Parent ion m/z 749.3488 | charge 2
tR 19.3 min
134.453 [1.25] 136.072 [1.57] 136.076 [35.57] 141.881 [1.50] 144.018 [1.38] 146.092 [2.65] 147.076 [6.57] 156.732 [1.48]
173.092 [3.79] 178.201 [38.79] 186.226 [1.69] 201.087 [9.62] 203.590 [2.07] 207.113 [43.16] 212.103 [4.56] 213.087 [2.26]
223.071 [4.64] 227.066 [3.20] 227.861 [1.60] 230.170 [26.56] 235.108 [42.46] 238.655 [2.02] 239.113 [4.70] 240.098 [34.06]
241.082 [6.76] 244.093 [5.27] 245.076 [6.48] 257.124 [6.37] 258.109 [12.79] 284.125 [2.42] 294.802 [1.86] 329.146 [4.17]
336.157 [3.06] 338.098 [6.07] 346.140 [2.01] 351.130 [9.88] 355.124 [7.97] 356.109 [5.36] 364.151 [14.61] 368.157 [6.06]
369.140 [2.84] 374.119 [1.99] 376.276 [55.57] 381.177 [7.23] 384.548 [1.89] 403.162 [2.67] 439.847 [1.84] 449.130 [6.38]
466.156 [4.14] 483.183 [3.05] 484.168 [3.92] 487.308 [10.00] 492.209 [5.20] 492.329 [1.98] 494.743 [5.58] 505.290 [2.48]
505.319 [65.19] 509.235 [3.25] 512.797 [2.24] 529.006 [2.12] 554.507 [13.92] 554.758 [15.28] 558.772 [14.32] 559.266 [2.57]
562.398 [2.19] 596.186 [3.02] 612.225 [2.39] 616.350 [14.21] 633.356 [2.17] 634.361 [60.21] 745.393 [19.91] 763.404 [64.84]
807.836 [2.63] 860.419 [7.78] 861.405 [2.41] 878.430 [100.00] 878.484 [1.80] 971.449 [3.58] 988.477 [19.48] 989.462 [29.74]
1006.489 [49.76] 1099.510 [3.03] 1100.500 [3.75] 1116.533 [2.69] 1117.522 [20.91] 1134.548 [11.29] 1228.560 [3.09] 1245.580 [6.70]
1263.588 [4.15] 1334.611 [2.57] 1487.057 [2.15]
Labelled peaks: y5 at 878.430 | y2 at 505.319 | y4 at 763.404 | y3 at 634.361 | y1 at 376.276 | y6 at 1006.489 | a2 at 207.113 | b2 at 235.108 | imm. Y at 136.076 | EQ-H2O internal at 240.098 | y6-NH3 at 989.462 | tag ion at 230.170 | y7-NH3 at 1117.522 | y4-H2O at 745.393 | y6-H2O at 988.477 | b3 at 364.151 | y7-H2O++ at 558.772 | y3-H2O at 616.350 | EQ internal at 258.109 | y7 at 1134.548 | y2-H2O at 487.308 | AE internal at 201.087 | y5-H2O at 860.419 | y8-H2O at 1245.580 | DE internal at 245.076 | QQ internal at 257.124 | y6-H2O++ at 494.743 | DEE-H2O internal at 356.109 | QD internal at 244.093 | b4 at 492.209 | AEQ internal at 329.146 | y8 at 1263.588 | AE-CO internal at 173.092 | DE-H2O internal at 227.066 | a3 at 336.157 | y7-H2O at 1116.533 | y7-NH3++ at 559.266 | y5-NH3 at 861.405 | b3-H2O at 346.140 | DEE internal at 374.119
Candidate: YAEQQDEEEK[+229.1629] - very high, 99%
Molecular formula: C60[13C]4H97N14[15N]O26
Mass error: -0.2 ppm
Bonds covered: 8 of 9
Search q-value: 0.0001
Protein match: ATP-dependent RNA helicase DHX29 (Dhx29, Q6PGC1)
Protein positions: 234-243
Protein's organism: Mus musculus
Neutral mass: 1496.683 Da
Residues the ladder does not order: Y1-A2

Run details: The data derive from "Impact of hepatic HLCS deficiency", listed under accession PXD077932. The specimen is from Mus musculus. The digest was prepared with trypsin. Peptides were fragmented with HCD and the spectra were recorded on Orbitrap Fusion Lumos.